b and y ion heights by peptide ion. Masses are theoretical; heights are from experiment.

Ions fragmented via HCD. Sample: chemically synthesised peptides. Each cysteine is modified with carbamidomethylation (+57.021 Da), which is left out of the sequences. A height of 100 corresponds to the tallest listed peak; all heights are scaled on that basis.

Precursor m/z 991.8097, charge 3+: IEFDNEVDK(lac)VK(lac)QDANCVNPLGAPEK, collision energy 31
147.113   14.8 y1
187.108   1.8 y3²⁺
243.134   30.6 b2
276.155   8.1 y2
356.205   4.2 y7²⁺
373.208   100.0 y3
390.202   1.7 b3
501.267   43.0 y5
505.229   8.5 b4
614.351   6.8 y6
619.272   3.0 b5
711.404   53.7 y7
731.359   1.8 b11²⁺
748.315   6.7 b6
756.859   2.2 y14²⁺
795.388   0.3 b12²⁺
825.446   31.4 y8
847.383   9.8 b7
856.917   1.4 y15²⁺
924.515   16.6 y9
945.442   0.5 b15²⁺
962.410   10.5 b8
1074.991   0.6 b17²⁺
1132.013   1.1 b18²⁺
1162.526   11.6 b9
1261.595   11.5 b10
1269.626   0.7 y12
1301.110   0.6 b22²⁺
1414.158   6.8 b24²⁺
1461.711   0.6 b11

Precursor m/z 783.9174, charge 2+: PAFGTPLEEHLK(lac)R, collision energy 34
169.097   31.2 b2
175.119   27.4 y1
316.166   7.4 b3
373.187   7.1 b4
375.235   12.6 y2
474.235   6.3 b5
488.319   2.9 y3
547.304   27.2 y8²⁺
625.378   9.0 y4
754.421   7.8 y5
883.463   9.6 y6
996.547   5.9 y7
1093.600   100.0 y8
1194.648   8.5 y9
1251.669   24.7 y10
1398.738   15.4 y11
1469.775   4.2 y12

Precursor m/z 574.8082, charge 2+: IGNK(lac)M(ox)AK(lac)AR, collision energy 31
171.113   19.9 b2
175.119   100.0 y1
246.156   37.0 y2
285.156   9.9 b3
332.676   1.8 y5²⁺
432.734   33.3 y6²⁺
446.272   34.7 y3
452.234   2.3 b7²⁺
485.272   13.9 b4
489.755   29.9 y7²⁺
517.309   58.0 y4
518.266   19.1 y8²⁺
632.307   1.7 b5
664.345   65.5 y5
703.344   2.1 b6
864.461   21.2 y6
974.498   1.8 b8
978.504   12.2 y7
1035.525   43.3 y8

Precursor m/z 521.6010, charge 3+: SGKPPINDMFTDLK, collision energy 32
137.081   11.8 b3²⁺
145.061   20.7 b2
147.113   73.4 y1
238.639   2.7 y4²⁺
260.197   81.2 y2
273.156   18.9 b3
347.698   6.6 b7²⁺
370.208   28.8 b4
375.224   15.2 y3
467.261   41.8 b5
476.271   30.1 y4
580.345   57.2 b6
623.340   100.0 y5
645.824   26.0 y11²⁺
694.388   4.7 b7
754.380   24.4 y6
809.415   37.1 b8
869.407   27.2 y7
983.450   24.0 y8
1290.640   1.8 y11

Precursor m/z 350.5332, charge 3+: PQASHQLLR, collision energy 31
144.605   0.1 y2²⁺
175.119   71.3 y1
201.147   0.4 y3²⁺
226.119   37.1 b2
261.127   30.5 b5²⁺
265.176   3.5 y4²⁺
288.203   45.8 y2
297.156   13.5 b3
325.156   31.3 b6²⁺
333.706   62.5 y5²⁺
377.222   33.7 y6²⁺
381.698   3.4 b7²⁺
384.188   14.4 b4
401.287   84.7 y3
412.741   54.0 y7²⁺
438.240   1.7 b8²⁺
476.770   18.6 y8²⁺
521.247   21.8 b5
529.346   100.0 y4
649.305   2.8 b6
666.405   16.2 y5
753.437   21.8 y6
762.389   1.3 b7
824.474   5.7 y7

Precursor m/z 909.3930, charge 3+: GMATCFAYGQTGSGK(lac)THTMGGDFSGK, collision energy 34
147.113   44.4 y1
189.069   90.6 b2
204.134   51.5 y2
260.106   50.5 b3
291.166   68.6 y3
361.154   31.3 b4
438.235   78.5 y4
553.262   26.3 y5
667.305   69.7 y7
769.849   34.4 y15²⁺
798.345   45.5 y8
820.373   44.2 y16²⁺
899.393   100.0 y9
912.913   49.6 y18²⁺
994.444   42.4 y19²⁺
1036.452   76.3 y10
1137.499   52.7 y11
1337.615   42.7 y12
1538.690   50.0 y15
1639.738   36.6 y16

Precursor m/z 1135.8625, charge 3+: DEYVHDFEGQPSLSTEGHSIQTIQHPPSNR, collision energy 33
175.119   13.2 y1
245.077   23.7 b2
408.140   29.1 b3
473.247   13.4 y4
507.209   3.3 b4
570.299   100.0 y5
644.267   8.6 b5
707.358   25.4 y6
757.895   3.4 y13²⁺
759.294   19.3 b6
786.406   4.3 y14²⁺
835.417   12.5 y7
901.451   4.0 y16²⁺
906.363   9.0 b7
944.967   5.3 y17²⁺
948.501   10.5 y8
1001.509   3.5 y18²⁺
1035.405   11.4 b8
1049.549   13.7 y9
1093.551   31.9 y20²⁺
1177.607   18.1 y10
1186.091   15.2 y22²⁺
1220.485   22.1 b10
1250.612   4.4 y23²⁺
1290.691   11.0 y11
1324.147   9.0 y24²⁺
1377.723   16.0 y12
1381.660   14.5 y25²⁺
1450.190   7.6 y26²⁺
1571.804   8.3 y14
1700.846   4.5 y15
1801.894   4.3 y16

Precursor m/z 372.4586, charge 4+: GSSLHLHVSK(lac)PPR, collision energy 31
145.061   27.6 b2
175.119   54.0 y1
185.116   17.5 y3²⁺
272.172   52.9 y2
285.174   4.5 y4²⁺
328.690   0.9 y5²⁺
366.693   7.2 b7²⁺
369.224   100.0 y3
381.552   3.7 y9³⁺
416.227   4.2 b8²⁺
419.247   8.3 y10³⁺
438.238   2.3 b12³⁺
446.754   2.5 y7²⁺
448.258   4.6 y11³⁺
459.743   13.7 b9²⁺
477.269   14.8 y12³⁺
482.236   2.3 b5
503.296   20.7 y8²⁺
559.801   3.2 b10²⁺
569.341   9.1 y4
571.825   6.0 y9²⁺
595.320   1.3 b6
628.367   8.6 y10²⁺
656.373   21.7 y5
732.379   5.1 b7
755.441   7.0 y6
831.447   0.3 b8
892.500   7.2 y7
1005.584   1.6 y8

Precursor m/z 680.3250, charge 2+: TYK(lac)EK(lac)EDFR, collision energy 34
175.119   33.7 y1
265.118   8.4 b2
322.187   72.3 y2
437.214   10.9 y3
465.234   14.7 b3
548.269   11.8 y7²⁺
566.257   12.8 y4
594.277   2.1 b4
629.801   4.4 y8²⁺
766.373   43.4 y5
895.416   77.0 y6
1095.532   100.0 y7
1258.595   3.7 y8

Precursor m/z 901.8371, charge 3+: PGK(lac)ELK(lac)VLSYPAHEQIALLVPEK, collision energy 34
147.113   19.0 y1
155.081   3.4 b2
276.155   11.8 y2
355.198   32.3 b3
373.208   100.0 y3
399.224   3.9 b6²⁺
472.277   10.4 y4
484.240   22.3 b4
548.816   2.5 b9²⁺
585.361   2.0 y5
597.324   16.9 b5
638.867   7.4 y11²⁺
698.445   3.5 y6
722.912   6.8 y13²⁺
769.482   2.1 y7
782.922   2.1 b13²⁺
797.440   22.2 b6
847.443   4.6 b14²⁺
882.566   2.0 y8
896.509   17.8 b7
904.501   6.4 y16²⁺
911.473   15.2 b15²⁺
954.035   5.1 y17²⁺
968.015   10.1 b16²⁺
1003.533   16.4 b17²⁺
1009.593   8.8 b8
1010.624   5.5 y9
1060.075   7.6 b18²⁺
1096.625   4.6 b9
1139.667   4.3 y10
1276.726   2.5 y11
1444.816   9.2 y13

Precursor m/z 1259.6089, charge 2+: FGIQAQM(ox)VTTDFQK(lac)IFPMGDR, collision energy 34
175.119   100.0 y1
318.181   14.9 b3
517.277   18.1 b5
575.261   40.0 y5
722.329   44.9 y6
1310.656   34.3 y10
1627.778   28.2 y13
1726.847   16.2 y14

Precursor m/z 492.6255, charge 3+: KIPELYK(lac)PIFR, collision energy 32
175.119   25.2 y1
242.186   4.0 b2
266.666   10.1 y4²⁺
322.187   9.2 y2
339.239   0.3 b3
366.724   4.6 y5²⁺
372.718   0.4 b6²⁺
435.271   3.5 y3
448.255   0.9 y6²⁺
468.282   1.9 b4
532.324   100.0 y4
569.319   0.2 y8²⁺
581.366   6.3 b5
617.845   1.6 y9²⁺
674.387   0.1 y10²⁺
732.440   7.3 y5
744.429   5.5 b6
895.504   3.5 y6
944.545   2.6 b7
1008.588   0.8 y7
1137.630   0.4 y8

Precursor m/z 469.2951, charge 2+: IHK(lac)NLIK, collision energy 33
147.113   39.1 y1
251.150   34.2 b2
260.197   11.6 y2
283.158   7.3 b4²⁺
373.281   5.4 y3
412.753   100.0 y6²⁺
451.266   10.7 b3
487.324   10.6 y4
565.309   42.5 b4
678.393   35.7 b5
687.440   50.7 y5
824.499   14.3 y6

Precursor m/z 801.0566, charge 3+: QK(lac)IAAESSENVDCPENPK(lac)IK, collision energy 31
147.113   8.5 y1
257.155   1.1 b4²⁺
260.197   2.4 y2
279.186   0.6 y4²⁺
292.674   0.8 b5²⁺
329.182   5.0 b2
357.195   2.3 b6²⁺
400.711   0.1 b7²⁺
442.266   1.7 b3
449.256   6.5 y7²⁺
460.313   0.9 y3
508.748   1.1 b9²⁺
513.303   2.5 b4
557.366   15.4 y4
565.770   0.5 b10²⁺
584.340   3.2 b5
615.304   1.5 b11²⁺
671.409   6.2 y5
713.383   5.9 b6
757.861   1.3 y12²⁺
800.415   100.0 b7
887.447   1.4 b8
897.504   17.7 y7
922.902   2.6 b16²⁺
1016.490   2.3 b9
1130.532   4.0 b10
1229.601   0.7 b11
1271.630   0.1 y10
1344.628   0.6 b12
1385.673   0.1 y11